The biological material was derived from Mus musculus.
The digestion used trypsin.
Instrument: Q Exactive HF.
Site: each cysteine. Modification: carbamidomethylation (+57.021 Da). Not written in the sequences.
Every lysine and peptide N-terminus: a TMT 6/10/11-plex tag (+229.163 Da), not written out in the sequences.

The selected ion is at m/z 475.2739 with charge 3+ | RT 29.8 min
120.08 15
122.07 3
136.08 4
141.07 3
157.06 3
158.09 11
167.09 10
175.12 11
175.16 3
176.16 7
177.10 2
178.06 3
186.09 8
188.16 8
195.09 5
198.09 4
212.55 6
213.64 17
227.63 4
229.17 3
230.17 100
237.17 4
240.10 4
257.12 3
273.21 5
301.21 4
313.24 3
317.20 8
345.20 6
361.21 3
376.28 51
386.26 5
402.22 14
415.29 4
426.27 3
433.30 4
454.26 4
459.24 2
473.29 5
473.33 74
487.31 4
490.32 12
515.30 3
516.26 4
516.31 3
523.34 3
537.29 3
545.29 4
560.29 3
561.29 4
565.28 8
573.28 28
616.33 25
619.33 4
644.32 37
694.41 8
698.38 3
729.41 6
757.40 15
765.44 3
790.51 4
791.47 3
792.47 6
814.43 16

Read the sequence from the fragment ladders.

The 3+ precursor at m/z 475.2739 corresponds to a neutral mass of 1422.800 Da.

b ladder, starting at 1.007 for a proton, read from the N-terminus:
b1 345.20: +344.19 = D with the terminal +229.16
b2 402.22: +57.02 = G
b3 459.24: +57.02 = G
b4 516.26: +57.02 = G
b5 573.28: +57.02 = G
b6 644.32: +71.04 = A
b7 757.40: +113.08 = L/I
b8 814.43: +57.03 = G
Last b ion to whole peptide (MH+, less water): 591.37 = a gap (residues unknown)

Putting the steps together: DGGGGALG[591.37]. This is not a full sequence. Each L may be isoleucine.

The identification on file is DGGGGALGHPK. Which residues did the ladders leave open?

HPK(+229.16) accounts for the 591.37 gap (calc. 591.370).
Total: 1422.799 Da calculated, 1422.800 Da from the precursor.

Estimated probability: 0.99
Peak identities: {"167.09": "GH-CO internal", "186.09": "GGA internal", "195.09": "GH internal", "230.17": "intact tag", "237.17": "y2++", "317.20": "a1", "345.20": "b1", "376.28": "y1", "402.22": "b2", "426.27": "y6++", "459.24": "b3", "473.33": "y2", "516.26": "b4", "545.29": "a5", "573.28": "b5", "616.33": "a6", "644.32": "b6", "729.41": "a7", "757.40": "b7", "814.43": "b8"}